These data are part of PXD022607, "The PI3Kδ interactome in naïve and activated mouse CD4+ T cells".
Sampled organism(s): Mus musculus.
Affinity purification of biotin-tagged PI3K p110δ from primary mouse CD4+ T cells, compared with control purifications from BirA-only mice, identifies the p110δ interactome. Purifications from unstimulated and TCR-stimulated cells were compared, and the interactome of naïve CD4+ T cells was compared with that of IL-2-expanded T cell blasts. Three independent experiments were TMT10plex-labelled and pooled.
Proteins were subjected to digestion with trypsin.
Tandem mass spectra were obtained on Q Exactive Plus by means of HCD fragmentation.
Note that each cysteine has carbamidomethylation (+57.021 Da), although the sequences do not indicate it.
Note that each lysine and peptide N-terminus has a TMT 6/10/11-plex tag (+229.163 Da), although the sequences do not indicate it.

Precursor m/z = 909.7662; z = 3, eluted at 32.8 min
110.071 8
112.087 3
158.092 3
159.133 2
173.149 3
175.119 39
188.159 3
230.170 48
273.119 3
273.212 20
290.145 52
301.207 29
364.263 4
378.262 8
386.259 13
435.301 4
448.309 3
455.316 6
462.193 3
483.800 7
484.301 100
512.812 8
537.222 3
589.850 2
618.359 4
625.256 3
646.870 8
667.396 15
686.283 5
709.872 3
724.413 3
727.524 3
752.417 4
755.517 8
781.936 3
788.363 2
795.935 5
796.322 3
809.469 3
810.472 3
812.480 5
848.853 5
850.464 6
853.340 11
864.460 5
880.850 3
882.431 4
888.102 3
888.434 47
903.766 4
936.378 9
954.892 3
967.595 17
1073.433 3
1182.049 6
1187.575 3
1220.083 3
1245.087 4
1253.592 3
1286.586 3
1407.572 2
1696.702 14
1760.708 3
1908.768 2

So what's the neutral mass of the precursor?
The calculation (m/z − 1.00728) × 3 returns 2726.277 Da.

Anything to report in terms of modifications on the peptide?
Modified: yes (oxidation on M16).

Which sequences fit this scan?
APKPDGPGGGPGGSHM[Oxidation]GGNYGDDR (firm, 99%)

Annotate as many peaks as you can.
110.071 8 imm(H)
112.087 3 imm(R-NH3)
158.092 3 y1-NH3+
159.133 2 unassigned
173.149 3 unassigned
175.119 39 y1+
188.159 3 unassigned
230.170 48 whole tag
273.119 3 y2-NH3+
273.212 20 a1+
290.145 52 y2+
301.207 29 b1+
364.263 4 unassigned
378.262 8 b3++
386.259 13 unassigned
435.301 4 unassigned
448.309 3 unassigned
455.316 6 internal PK
462.193 3 y4+
483.800 7 unassigned
484.301 100 b5++
512.812 8 b6++
537.222 3 unassigned
589.850 2 b8++
618.359 4 b9++
625.256 3 y5+
646.870 8 b10++
667.396 15 internal PKPD
686.283 5 unassigned
709.872 3 unassigned
724.413 3 internal PKPDG
727.524 3 a3+
752.417 4 b13++
755.517 8 b3+
781.936 3 unassigned
788.363 2 unassigned
795.935 5 b14++
796.322 3 y7+
809.469 3 unassigned
810.472 3 unassigned
812.480 5 unassigned
848.853 5 y19-CH4SO++
850.464 6 unassigned
853.340 11 y8+
864.460 5 b15++
880.850 3 y19++
882.431 4 unassigned
888.102 3 unassigned
888.434 47 parent-CH4SO+++
903.766 4 parent-H2O+++
936.378 9 y9-CH4SO+
954.892 3 unassigned
967.595 17 b5+
1073.433 3 y10-CH4SO+
1182.049 6 unassigned
1187.575 3 unassigned
1220.083 3 unassigned
1245.087 4 unassigned
1253.592 3 unassigned
1286.586 3 unassigned
1407.572 2 unassigned
1696.702 14 y19-CH4SO+
1760.708 3 y19+
1908.768 2 y21-CH4SO+